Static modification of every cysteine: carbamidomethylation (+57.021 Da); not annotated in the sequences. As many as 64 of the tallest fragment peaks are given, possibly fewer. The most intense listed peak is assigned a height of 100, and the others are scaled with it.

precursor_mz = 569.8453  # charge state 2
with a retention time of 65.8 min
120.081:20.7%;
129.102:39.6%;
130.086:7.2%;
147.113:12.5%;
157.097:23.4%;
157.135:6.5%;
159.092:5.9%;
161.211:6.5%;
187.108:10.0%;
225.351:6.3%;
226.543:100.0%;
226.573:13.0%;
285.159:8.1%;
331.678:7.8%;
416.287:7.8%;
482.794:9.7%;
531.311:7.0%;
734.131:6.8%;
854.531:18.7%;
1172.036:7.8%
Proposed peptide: GVQPLLDAVVK (almost certain)
Modified residues: none | Molecular formula: C52H91N13O15 | Mass error: +0.3 ppm | Backbone bonds with an ion: 5 of 10 | Precursor neutral mass: 1137.676 Da
Peak assignments:
| m/z | ion |
|---|---|
| 129.102 | a2 |
| 130.086 | y1-NH3 |
| 147.113 | y1 |
| 157.097 | b2 |
| 285.159 | b3 |
| 416.287 | y4 |
| 482.794 | y9-H2O++ |
| 531.311 | y5 |
| 854.531 | y8 |

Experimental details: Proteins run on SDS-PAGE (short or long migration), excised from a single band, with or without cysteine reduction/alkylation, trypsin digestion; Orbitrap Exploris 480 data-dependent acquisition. The sample: material: tomb wall material. Digest: trypsin. MS/MS on Orbitrap Exploris 480, fragmentation by HCD.